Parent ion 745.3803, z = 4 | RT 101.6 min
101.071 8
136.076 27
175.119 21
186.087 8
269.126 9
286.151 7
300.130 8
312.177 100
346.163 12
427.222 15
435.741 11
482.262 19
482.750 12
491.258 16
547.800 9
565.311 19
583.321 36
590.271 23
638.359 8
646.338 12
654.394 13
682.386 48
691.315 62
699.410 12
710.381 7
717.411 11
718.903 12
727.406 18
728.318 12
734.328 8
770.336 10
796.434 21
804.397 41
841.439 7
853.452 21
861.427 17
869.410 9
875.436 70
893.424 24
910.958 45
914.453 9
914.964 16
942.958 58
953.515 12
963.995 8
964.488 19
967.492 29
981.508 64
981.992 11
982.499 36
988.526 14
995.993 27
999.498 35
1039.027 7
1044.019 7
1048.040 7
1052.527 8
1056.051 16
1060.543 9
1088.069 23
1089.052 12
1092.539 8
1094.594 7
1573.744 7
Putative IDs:
  ERPVTVNGQIVSRPM(ox)M(ox)YLALTYDHR - 0.99
Theoretical neutral mass: 2977.4902 Da | Mass error: +0.6 ppm | Share of listed intensity explained: 76% | Backbone bonds with an ion: 17 of 24 | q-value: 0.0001 | Measured neutral mass: 2977.492 Da | Order not shown by the fragments: E1-R2, P3-T5, S12-R13, P14-M16, Y22-D23
Identified fragments: imm(Q) (101.07); imm(Y) (136.08); y1 (175.12); int. GQ (186.09); b2-NH3 (269.13); b2 (286.15); int. NGQ (300.13); y2 (312.18); y5 2+ (346.16); b9-NH3 2+ (482.75); b9 2+ (491.26); b10 2+ (547.80); b5-H2O (565.31); b5 (583.32); y4 (590.27); a6 (654.39); b6 (682.39); y5 (691.32); b13-NH3 2+ (710.38); b13 2+ (718.90); b7 (796.43); y6 (804.40); b8 (853.45); y14-CH4SO 2+ (861.43); y7 (875.44); y14 2+ (893.42); y15-CH4SO 2+ (910.96); b16 2+ (914.45); y15 2+ (942.96); a9 (953.52); b9-NH3 (964.49); b9 (981.51); y8 (988.53); b17 2+ (995.99); y16 2+ (999.50); b18-NH3 2+ (1044.02); b18 2+ (1052.53); b19 2+ (1088.07); b10 (1094.59)

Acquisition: The sample comes from Saccharomyces cerevisiae. Experimental condition: material: mitochondria. Cleaved with trypsin. Acquisition was done on Orbitrap Exploris 480.